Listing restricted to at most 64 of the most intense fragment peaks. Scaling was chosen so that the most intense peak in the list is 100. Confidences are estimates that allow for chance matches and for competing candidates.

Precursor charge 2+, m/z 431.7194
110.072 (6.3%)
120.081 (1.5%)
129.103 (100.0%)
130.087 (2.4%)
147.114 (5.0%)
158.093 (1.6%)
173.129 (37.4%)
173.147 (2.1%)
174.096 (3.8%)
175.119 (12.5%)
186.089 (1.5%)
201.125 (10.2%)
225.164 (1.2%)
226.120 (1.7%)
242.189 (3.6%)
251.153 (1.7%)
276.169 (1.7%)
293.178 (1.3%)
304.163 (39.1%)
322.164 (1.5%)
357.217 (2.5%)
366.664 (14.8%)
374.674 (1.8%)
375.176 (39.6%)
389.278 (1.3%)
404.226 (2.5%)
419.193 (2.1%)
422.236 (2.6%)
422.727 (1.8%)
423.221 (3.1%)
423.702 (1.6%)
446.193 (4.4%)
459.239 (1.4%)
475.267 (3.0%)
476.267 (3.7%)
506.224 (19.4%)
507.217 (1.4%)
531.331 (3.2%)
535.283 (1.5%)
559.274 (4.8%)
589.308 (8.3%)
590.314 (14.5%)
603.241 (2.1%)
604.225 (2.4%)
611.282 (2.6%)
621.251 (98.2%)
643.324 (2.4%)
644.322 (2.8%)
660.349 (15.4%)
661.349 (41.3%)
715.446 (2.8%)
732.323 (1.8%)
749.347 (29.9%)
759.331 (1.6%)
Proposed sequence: IKDSDER (99%)
PTMs: none | Monoisotopic mass: 861.4192 Da | Error: +5.8 ppm | Intensity explained: 48% | Protein: S1 domain profile (DEACI_0540, A0A8S0XAI8) | Location: 101-107 | Organism: Acididesulfobacillus acetoxydans | Termini: one end was not made by the enzyme
Ions assigned: 621.25 -> y5, 375.18 -> y6^2+, 304.16 -> y2, 749.35 -> y6, 506.22 -> y4, 366.66 -> y6-NH3^2+, 175.12 -> y1, 559.27 -> b5, 446.19 -> int KDSD, 242.19 -> b2, 357.22 -> b3, 604.23 -> y5-NH3, 419.19 -> y3, 603.24 -> y5-H2O, 732.32 -> y6-NH3, 158.09 -> y1-NH3, 225.16 -> b2-NH3

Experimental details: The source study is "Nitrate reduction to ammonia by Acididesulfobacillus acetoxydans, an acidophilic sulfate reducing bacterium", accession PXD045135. The sample material stems from Acididesulfobacillus acetoxydans. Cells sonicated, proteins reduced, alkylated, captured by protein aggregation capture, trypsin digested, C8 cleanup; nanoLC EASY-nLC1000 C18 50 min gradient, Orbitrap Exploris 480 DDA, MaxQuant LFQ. Sample details: strain: DSM 29876; material: cells; medium: anoxic basal medium with glycerol and yeast extract; time: mid-exponential phase; treatment: nitrate as electron acceptor (20 mM nitrate). Proteolytic enzyme: trypsin. The fragmentation method was HCD, and the measurements were made on Orbitrap Exploris 480.